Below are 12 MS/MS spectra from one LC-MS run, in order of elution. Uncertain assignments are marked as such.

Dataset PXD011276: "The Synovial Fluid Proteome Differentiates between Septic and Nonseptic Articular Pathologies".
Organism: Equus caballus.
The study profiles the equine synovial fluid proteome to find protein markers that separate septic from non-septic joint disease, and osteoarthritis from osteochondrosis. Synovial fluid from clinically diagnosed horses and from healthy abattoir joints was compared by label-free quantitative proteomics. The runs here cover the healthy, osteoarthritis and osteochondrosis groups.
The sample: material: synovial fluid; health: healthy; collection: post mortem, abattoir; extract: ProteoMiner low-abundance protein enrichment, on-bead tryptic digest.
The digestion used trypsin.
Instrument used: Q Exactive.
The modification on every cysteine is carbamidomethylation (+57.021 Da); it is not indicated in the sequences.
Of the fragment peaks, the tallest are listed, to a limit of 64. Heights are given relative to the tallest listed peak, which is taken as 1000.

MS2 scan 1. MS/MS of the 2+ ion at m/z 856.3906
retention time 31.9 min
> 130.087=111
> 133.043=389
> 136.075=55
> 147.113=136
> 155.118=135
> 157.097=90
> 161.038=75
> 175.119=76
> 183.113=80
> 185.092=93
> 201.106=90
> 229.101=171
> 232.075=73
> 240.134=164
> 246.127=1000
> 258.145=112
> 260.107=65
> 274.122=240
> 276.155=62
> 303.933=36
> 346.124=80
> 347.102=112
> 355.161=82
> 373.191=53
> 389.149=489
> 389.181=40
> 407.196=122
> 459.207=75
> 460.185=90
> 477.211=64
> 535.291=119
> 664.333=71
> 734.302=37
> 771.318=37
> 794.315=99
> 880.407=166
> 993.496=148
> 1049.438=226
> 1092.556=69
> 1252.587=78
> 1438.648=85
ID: CLDACVISEEKMEK
Estimated probability: 0.99
Next best: none found
Calculated monoisotopic mass: 1710.7627 Da; Intensity explained: 71%; Taxon: Equus caballus
Marked peaks: 147.11 y1 | 276.16 y2 | 407.20 y3 | 535.29 y4 | 664.33 y5 | 880.41 y7 | 993.50 y8 | 1092.56 y9 | 1252.59 y10 | 1438.65 y12 | 274.12 b2 | 389.15 b3 | 460.19 b4 | 130.09 y1-NH3 | 258.15 y2-H2O | 389.18 y3-H2O | 133.04 a1 | 246.13 a2 | 232.08 internal AC | 260.11 internal CV | 346.12 internal SEE | 347.10 internal DAC | 373.19 internal CVI | 459.21 internal ISEE

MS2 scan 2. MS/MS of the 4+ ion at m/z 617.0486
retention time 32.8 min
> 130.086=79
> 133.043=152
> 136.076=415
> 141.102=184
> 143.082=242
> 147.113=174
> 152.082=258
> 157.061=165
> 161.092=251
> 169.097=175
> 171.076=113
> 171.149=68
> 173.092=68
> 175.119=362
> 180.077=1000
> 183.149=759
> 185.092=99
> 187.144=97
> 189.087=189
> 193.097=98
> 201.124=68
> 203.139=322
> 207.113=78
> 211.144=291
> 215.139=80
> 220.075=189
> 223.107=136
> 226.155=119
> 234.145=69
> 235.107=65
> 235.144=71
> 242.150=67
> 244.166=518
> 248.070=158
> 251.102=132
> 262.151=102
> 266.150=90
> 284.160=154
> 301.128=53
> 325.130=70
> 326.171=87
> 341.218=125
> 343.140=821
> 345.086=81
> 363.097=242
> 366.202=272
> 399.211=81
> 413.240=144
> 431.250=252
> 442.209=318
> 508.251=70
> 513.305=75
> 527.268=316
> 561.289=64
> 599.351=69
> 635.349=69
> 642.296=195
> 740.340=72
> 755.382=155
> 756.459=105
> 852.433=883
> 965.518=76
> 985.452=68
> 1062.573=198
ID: STLQDSHEYSSPAPLPLDQHSR
Estimated probability: 0.90
Next best: none found
Calculated monoisotopic mass: 2464.1619 Da; Intensity explained: 29%; Taxon: Equus caballus
Marked peaks: 175.12 y1 | 262.15 y2 | 399.21 y3 | 527.27 y4 | 642.30 y5 | 755.38 y6 | 852.43 y7 | 965.52 y8 | 1062.57 y9 | 189.09 b2 | 171.08 b2-H2O | 284.16 b3-H2O | 161.09 a2 | 266.15 internal PAP | 326.17 internal PLD | 136.08 Y immonium

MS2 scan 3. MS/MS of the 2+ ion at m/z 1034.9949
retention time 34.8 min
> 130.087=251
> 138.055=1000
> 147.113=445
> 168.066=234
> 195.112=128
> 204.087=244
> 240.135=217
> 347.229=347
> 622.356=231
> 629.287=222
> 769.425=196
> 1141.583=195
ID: KEQQDSPDEKDFFQSLK
Estimated probability: 0.90
Next best: none found
Calculated monoisotopic mass: 2067.9749 Da; Intensity explained: 57%; Taxon: Equus caballus
Marked peaks: 147.11 y1 | 347.23 y3 | 622.36 y5 | 769.43 y6 | 1141.58 y9 | 629.29 b5 | 130.09 y1-NH3 | 240.14 b2-H2O

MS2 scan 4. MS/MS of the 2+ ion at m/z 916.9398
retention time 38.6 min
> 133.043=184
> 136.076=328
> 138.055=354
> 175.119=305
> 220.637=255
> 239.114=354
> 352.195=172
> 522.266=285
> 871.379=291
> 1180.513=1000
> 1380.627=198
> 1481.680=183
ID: LTHTSLPPDMYECLR
Estimated probability: 0.90
Next best: none found
Calculated monoisotopic mass: 1831.8597 Da; Intensity explained: 84%
Marked peaks: 175.12 y1 | 871.38 y6 | 1180.51 y9 | 1380.63 y11 | 1481.68 y12 | 352.20 b3 | 522.27 b5-H2O | 239.11 internal TH | 133.04 C(cam) immonium | 136.08 Y immonium

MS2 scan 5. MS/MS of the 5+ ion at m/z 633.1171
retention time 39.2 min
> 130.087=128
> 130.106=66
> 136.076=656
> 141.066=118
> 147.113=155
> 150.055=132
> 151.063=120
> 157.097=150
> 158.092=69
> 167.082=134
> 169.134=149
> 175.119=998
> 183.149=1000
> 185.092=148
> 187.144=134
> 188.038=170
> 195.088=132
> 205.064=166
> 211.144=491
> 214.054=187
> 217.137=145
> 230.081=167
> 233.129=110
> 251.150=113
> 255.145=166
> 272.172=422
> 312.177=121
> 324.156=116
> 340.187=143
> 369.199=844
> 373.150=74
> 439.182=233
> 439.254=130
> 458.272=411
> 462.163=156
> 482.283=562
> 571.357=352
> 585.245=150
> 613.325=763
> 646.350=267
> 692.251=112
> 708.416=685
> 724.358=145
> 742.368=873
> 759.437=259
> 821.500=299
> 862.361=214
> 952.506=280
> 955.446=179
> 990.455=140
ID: GM(+15.99)EDKDGLKPIIDKPPEDSQPLEMLGHR
Estimated probability: 0.90
Next best: none found
Calculated monoisotopic mass: 3160.5533 Da; Intensity explained: 44%; Taxon: Equus caballus
Marked peaks: 175.12 y1 | 312.18 y2 | 369.20 y3 | 482.28 y4 | 613.33 y5 | 742.37 y6 | 952.51 y8 | 205.06 b2 | 692.25 b6 | 862.36 b8 | 990.46 b9 | 158.09 y1-NH3 | 233.13 y4-NH3++ | 724.36 y6-H2O | 141.07 b2-CH4SO | 324.16 internal PPE | 340.19 internal PLE | 439.18 internal PPED | 439.25 internal PIID

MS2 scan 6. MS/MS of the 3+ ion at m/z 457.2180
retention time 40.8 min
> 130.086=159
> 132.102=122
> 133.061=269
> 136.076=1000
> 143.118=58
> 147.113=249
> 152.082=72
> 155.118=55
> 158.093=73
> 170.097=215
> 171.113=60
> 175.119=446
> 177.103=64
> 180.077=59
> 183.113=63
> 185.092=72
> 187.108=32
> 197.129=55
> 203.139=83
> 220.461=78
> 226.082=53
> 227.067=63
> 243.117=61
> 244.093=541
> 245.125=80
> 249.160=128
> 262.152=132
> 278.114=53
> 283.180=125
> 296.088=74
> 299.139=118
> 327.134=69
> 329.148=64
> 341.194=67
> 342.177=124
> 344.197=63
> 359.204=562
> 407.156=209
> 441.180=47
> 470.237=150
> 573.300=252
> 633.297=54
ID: DQYYNIDVPSR
Estimated probability: 0.99
Next best: none found
Calculated monoisotopic mass: 1368.6310 Da; Intensity explained: 63%
Marked peaks: 175.12 y1 | 262.15 y2 | 359.20 y3 | 573.30 y5 | 244.09 b2 | 407.16 b3 | 158.09 y1-NH3 | 245.13 y2-NH3 | 341.19 y3-H2O | 342.18 y3-NH3 | 226.08 b2-H2O | 227.07 b2-NH3 | 185.09 internal PS | 197.13 internal VP | 278.11 internal YN | 299.14 internal YY-CO | 327.13 internal YY | 441.18 internal YYN | 136.08 Y immonium

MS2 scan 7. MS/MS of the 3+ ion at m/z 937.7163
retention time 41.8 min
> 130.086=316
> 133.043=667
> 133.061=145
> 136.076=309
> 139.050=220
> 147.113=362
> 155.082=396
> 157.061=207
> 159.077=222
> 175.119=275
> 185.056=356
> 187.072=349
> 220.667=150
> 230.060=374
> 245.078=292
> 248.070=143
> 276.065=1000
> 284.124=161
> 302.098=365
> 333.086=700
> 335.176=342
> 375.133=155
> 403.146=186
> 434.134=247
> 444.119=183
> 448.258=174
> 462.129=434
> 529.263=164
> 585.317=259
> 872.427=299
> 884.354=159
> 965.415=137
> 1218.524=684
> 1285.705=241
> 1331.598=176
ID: CDGEVDCITGEDEIGCEGTEHLGMK
Estimated probability: 0.90
Next best: none found
Calculated monoisotopic mass: 2810.1139 Da; Intensity explained: 70%; Taxon: Equus caballus
Marked peaks: 147.11 y1 | 335.18 y3 | 448.26 y4 | 585.32 y5 | 872.43 y8 | 1218.52 y11 | 1331.60 y12 | 276.07 b2 | 333.09 b3 | 462.13 b4 | 130.09 y1-NH3 | 444.12 b4-H2O | 133.04 a1 | 248.07 a2 | 434.13 a4 | 159.08 internal TG | 187.07 internal GE | 245.08 internal ED | 302.10 internal DGE | 375.13 internal VDC | 403.15 internal TGED

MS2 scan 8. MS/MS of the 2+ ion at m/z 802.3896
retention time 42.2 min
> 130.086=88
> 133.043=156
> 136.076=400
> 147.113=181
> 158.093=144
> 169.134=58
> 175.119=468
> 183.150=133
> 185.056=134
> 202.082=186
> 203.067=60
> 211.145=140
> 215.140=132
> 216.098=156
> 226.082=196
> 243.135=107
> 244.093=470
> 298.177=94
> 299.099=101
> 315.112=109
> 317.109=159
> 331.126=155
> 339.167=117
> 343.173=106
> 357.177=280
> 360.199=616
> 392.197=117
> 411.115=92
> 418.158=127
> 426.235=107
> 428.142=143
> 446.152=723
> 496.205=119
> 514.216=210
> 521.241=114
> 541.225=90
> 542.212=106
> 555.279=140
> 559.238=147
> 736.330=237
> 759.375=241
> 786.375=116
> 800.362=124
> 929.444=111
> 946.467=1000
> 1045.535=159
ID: DSNELVPLSQENMK
Estimated probability: 0.99
Next best: none found
Calculated monoisotopic mass: 1602.7559 Da; Intensity explained: 68%; Taxon: Equus caballus
Marked peaks: 147.11 y1 | 392.20 y3 | 521.24 y4 | 736.33 y6 | 946.47 y8 | 1045.54 y9 | 203.07 b2 | 317.11 b3 | 446.15 b4 | 559.24 b5 | 130.09 y1-NH3 | 929.44 y8-NH3 | 185.06 b2-H2O | 299.10 b3-H2O | 428.14 b4-H2O | 541.23 b5-H2O | 542.21 b5-NH3 | 418.16 a4 | 183.15 internal PL-CO | 202.08 internal SN | 211.15 internal PL | 215.14 internal EL-CO | 216.10 internal SQ | 226.08 internal NE-H2O | 243.14 internal EL | 244.09 internal NE | 298.18 internal PLS | 331.13 internal SNE | 339.17 internal NEL-H2O | 357.18 internal NEL | 426.24 internal PLSQ | 555.28 internal PLSQE

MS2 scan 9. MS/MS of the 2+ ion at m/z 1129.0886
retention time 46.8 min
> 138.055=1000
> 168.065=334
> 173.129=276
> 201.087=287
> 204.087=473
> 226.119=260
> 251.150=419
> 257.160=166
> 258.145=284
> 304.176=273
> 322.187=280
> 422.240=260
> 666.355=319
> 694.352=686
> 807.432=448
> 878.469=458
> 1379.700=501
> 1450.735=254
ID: AEATALHLAPQGTAMIASTFQK
Estimated probability: 0.60
Next best: none found
Marked peaks: 422.24 y3 | 1379.70 y13 | 1450.74 y14 | 201.09 b2 | 694.35 b7 | 807.43 b8 | 878.47 b9 | 257.16 y2-H2O | 258.15 y2-NH3 | 666.36 a7 | 226.12 internal PQ | 251.15 internal LH | 322.19 internal ALH

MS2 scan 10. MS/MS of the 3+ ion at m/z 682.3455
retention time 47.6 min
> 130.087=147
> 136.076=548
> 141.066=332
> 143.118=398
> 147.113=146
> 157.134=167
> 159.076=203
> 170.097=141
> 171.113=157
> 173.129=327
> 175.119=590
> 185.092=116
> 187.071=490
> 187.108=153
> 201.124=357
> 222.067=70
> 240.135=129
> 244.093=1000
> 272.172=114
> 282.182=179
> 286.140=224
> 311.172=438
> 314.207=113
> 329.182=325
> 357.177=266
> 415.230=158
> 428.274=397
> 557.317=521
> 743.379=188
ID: ADGLVSLLTTSEDADEPRR
Estimated probability: 0.90
Next best: none found
Calculated monoisotopic mass: 2044.0073 Da; Intensity explained: 68%; Taxon: Equus caballus
Marked peaks: 175.12 y1 | 428.27 y3 | 557.32 y4 | 743.38 y6 | 187.07 b2 | 244.09 b3 | 357.18 b4 | 159.08 a2 | 329.18 a4 | 143.12 internal GL-CO | 171.11 internal GL | 173.13 internal SL-CO | 187.11 internal VS | 201.12 internal SL | 286.14 internal DGL | 314.21 internal SLL

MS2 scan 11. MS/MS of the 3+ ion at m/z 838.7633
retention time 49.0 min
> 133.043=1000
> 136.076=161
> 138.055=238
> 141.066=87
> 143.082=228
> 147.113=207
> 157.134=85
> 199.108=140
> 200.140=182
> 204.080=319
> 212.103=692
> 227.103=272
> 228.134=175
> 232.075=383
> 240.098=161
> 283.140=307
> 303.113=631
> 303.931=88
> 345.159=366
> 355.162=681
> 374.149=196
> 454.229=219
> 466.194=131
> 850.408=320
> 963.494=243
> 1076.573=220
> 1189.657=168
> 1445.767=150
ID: AACALEPEQVQQLLLSCQEAKK
Estimated probability: 0.90
Next best: none found
Calculated monoisotopic mass: 2513.2618 Da; Intensity explained: 57%
Marked peaks: 147.11 y1 | 850.41 y7 | 963.49 y8 | 1076.57 y9 | 1189.66 y10 | 1445.77 y12 | 143.08 b2 | 303.11 b3 | 374.15 b4 | 345.16 internal CAL | 355.16 internal PEQ | 454.23 internal PEQV | 133.04 C(cam) immonium

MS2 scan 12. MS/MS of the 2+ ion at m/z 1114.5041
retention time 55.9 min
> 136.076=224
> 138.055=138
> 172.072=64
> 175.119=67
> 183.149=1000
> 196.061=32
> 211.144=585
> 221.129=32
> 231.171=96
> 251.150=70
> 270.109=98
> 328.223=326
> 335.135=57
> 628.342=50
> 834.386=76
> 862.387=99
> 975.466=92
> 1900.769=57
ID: GNYYNLHIEESCTFGDPIV
Estimated probability: 0.90
Next best: none found
Calculated monoisotopic mass: 2226.9892 Da; Intensity explained: 38%; Taxon: Equus caballus
Marked peaks: 231.17 y2 | 328.22 y3 | 172.07 b2 | 335.14 b3 | 862.39 b7 | 975.47 b8 | 1900.77 b16 | 834.39 a7 | 270.11 internal GDP | 136.08 Y immonium